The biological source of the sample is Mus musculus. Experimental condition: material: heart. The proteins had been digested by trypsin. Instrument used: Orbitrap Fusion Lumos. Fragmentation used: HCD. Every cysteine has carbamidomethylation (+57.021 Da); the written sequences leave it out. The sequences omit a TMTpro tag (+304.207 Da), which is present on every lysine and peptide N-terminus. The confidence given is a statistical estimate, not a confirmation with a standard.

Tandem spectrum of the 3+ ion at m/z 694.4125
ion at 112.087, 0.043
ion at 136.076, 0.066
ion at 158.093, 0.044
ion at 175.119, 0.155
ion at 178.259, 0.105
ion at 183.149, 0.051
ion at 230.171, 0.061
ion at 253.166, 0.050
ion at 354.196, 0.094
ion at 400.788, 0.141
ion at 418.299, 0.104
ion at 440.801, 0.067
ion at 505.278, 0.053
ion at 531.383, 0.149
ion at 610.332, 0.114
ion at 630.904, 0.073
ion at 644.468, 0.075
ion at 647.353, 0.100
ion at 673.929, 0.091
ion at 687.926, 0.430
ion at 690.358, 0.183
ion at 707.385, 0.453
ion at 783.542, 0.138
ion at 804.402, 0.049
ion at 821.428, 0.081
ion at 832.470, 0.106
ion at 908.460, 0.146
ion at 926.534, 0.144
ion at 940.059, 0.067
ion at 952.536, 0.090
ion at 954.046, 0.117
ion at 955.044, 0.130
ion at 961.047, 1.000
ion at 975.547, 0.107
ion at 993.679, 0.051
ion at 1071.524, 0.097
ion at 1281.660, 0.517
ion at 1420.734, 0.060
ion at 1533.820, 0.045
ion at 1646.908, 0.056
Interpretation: ILIRPLYSNPPLN(-nh3)GAR
Estimated confidence: 0.70
Alternative assignments: -
Assigned peaks:
ion at 112.087, 0.043 [imm. R-NH3]
ion at 136.076, 0.066 [imm. Y]
ion at 158.093, 0.044 [y1-NH3]
ion at 175.119, 0.155 [y1]
ion at 178.259, 0.105 [n/a]
ion at 183.149, 0.051 [n/a]
ion at 230.171, 0.061 [n/a]
ion at 253.166, 0.050 [n/a]
ion at 354.196, 0.094 [y7++]
ion at 400.788, 0.141 [b4++]
ion at 418.299, 0.104 [b1]
ion at 440.801, 0.067 [b5-NH3++]
ion at 505.278, 0.053 [n/a]
ion at 531.383, 0.149 [b2]
ion at 610.332, 0.114 [y6]
ion at 630.904, 0.073 [b8++]
ion at 644.468, 0.075 [b3]
ion at 647.353, 0.100 [n/a]
ion at 673.929, 0.091 [n/a]
ion at 687.926, 0.430 [b9++]
ion at 690.358, 0.183 [y7-NH3]
ion at 707.385, 0.453 [y7]
ion at 783.542, 0.138 [b4-NH3]
ion at 804.402, 0.049 [y8-NH3]
ion at 821.428, 0.081 [y8]
ion at 832.470, 0.106 [y15++]
ion at 908.460, 0.146 [y9]
ion at 926.534, 0.144 [n/a]
ion at 940.059, 0.067 [n/a]
ion at 952.536, 0.090 [n/a]
ion at 954.046, 0.117 [n/a]
ion at 955.044, 0.130 [n/a]
ion at 961.047, 1.000 [n/a]
ion at 975.547, 0.107 [n/a]
ion at 993.679, 0.051 [b6-NH3]
ion at 1071.524, 0.097 [y10]
ion at 1281.660, 0.517 [y12]
ion at 1420.734, 0.060 [y13-NH3]
ion at 1533.820, 0.045 [y14-NH3]
ion at 1646.908, 0.056 [y15-NH3]